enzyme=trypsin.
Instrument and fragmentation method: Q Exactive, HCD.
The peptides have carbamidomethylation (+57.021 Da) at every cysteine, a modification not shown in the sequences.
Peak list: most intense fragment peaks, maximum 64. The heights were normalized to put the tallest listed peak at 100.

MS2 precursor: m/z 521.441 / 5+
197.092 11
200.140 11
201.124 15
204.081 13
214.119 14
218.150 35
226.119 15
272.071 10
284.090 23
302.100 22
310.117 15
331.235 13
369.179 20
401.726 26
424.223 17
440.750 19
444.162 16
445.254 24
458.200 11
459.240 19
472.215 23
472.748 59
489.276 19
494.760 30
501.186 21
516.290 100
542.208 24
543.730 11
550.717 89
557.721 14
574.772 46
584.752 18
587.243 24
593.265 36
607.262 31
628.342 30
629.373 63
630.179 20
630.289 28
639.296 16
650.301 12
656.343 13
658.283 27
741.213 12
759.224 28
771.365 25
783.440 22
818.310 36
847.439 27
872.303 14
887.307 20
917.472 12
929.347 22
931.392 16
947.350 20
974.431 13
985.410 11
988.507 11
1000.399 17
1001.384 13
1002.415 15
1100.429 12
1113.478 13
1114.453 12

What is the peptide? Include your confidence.
- VNKECCHGDLLECADDRAELAK, near certain, 99%

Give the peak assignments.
{"197.09": "b2-NH3", "200.14": "y2-H2O", "201.12": "y2-NH3", "214.12": "b2", "218.15": "y2", "302.10": "internal-ADD", "310.12": "internal-HGD", "331.24": "y3", "401.73": "y7^2", "458.20": "internal-ADDR", "459.24": "y8^2", "472.22": "internal-DRAE", "494.76": "y9^2", "542.21": "b9-NH3^2", "550.72": "b9^2", "574.77": "y10^2", "607.26": "b10^2", "630.29": "y11-H2O^2", "639.30": "y11^2", "917.47": "y8", "985.41": "b8", "988.51": "y9", "1100.43": "b9"}

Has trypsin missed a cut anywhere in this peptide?
2 (after K3 and R17).

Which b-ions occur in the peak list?
b2, b8, b9 and b10.

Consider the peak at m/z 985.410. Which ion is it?
m/z 985.410, ion b8, the first 8 residues (VNKECCHG), charge 1+.